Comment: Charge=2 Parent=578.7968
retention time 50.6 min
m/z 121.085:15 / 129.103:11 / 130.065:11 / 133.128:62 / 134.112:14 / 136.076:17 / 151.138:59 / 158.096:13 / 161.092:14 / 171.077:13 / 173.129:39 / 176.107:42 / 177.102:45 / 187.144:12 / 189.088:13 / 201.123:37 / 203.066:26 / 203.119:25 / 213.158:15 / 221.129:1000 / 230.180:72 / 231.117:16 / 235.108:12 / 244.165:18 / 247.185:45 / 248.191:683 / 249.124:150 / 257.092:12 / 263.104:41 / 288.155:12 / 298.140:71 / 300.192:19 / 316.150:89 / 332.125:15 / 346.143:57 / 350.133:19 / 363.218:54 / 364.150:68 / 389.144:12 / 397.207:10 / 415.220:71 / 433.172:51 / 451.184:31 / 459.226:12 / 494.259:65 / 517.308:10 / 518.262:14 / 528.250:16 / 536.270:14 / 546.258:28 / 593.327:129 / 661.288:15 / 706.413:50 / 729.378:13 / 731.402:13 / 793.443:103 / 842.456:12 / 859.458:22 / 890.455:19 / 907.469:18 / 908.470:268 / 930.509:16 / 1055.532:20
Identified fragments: {"y1": 151.138, "y2": 248.191, "y3": 363.218, "y4": 494.259, "y5": 593.327, "y6": 706.413, "y7": 793.443, "y8": 908.470, "y9": 1055.532, "b2": 249.124, "b3": 364.150, "b4": 451.184, "y1-H2O": 133.128, "y1-NH3": 134.112, "y2-H2O": 230.180, "y8-H2O": 890.455, "b3-H2O": 346.143, "b4-H2O": 433.172, "b5-H2O": 546.258, "a2": 221.129, "internal-SI-CO": 173.129, "internal-SI": 201.123, "internal-DS": 203.066, "internal-VM-CO": 203.119, "internal-IV": 213.158, "internal-VM": 231.117, "internal-FD-CO": 235.108, "internal-FD": 263.104, "internal-DSI-H2O": 298.140, "internal-SIV": 300.192, "internal-DSI": 316.150, "internal-FDS-H2O": 332.125, "internal-FDS": 350.133, "internal-DSIV": 415.220, "internal-IVMD": 459.226}
What it could be:
1. TFDSIVMDPK[Label:2H(4)] (confidence 0.99)
Calculated mass: 1155.5784 Da | Error: +0.6 ppm | Matched intensity: 88% | Source protein: Protein disulfide-isomerase A4 (PDIA4, P13667) | Location: 534-543 | Measured neutral mass: 1155.579 Da | Order not shown by the fragments: none

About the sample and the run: The biological source of the sample is Homo sapiens. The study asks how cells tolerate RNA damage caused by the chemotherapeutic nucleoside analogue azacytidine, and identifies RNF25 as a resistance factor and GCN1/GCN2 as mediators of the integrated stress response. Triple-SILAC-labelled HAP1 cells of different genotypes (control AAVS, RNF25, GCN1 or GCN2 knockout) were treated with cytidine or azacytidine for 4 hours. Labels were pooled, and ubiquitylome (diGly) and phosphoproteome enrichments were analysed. Conditions of this sample: strain: HAP1; material: cells; dose: 5 µM; time: 4 hours; extract: diGly (ubiquitin remnant) peptide enrichment. The proteins were cleaved with trypsin. Data were collected with HCD fragmentation on Q Exactive Plus.